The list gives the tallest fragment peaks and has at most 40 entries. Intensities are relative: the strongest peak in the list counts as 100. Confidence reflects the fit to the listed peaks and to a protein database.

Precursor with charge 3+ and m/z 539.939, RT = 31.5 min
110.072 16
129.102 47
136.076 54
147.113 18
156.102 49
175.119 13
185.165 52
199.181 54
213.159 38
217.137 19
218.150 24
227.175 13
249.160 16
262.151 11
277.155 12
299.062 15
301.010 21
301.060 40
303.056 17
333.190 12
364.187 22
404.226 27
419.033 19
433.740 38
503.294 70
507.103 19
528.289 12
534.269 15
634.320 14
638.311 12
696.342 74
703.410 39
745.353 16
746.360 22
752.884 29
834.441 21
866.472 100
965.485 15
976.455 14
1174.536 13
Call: KVDWLTESM[Oxidation]HK[Lactyl]R [0.35]
Ion assignments: 110.072 [immonium H]; 175.119 [y1]; 534.269 [parent-NH3+++]; 638.311 [y9++]; 745.353 [y11++]; 746.360 [y5]; 976.455 [y7]

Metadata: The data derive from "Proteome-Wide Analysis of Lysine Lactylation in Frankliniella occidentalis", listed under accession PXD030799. Organism: Frankliniella sp. BIOUG14947-G11. Conditions of this sample: material: whole insect; extract: anti-lactyllysine immunoaffinity enrichment. Proteins were subjected to digestion with trypsin. Spectra were recorded on Q Exactive HF using HCD fragmentation.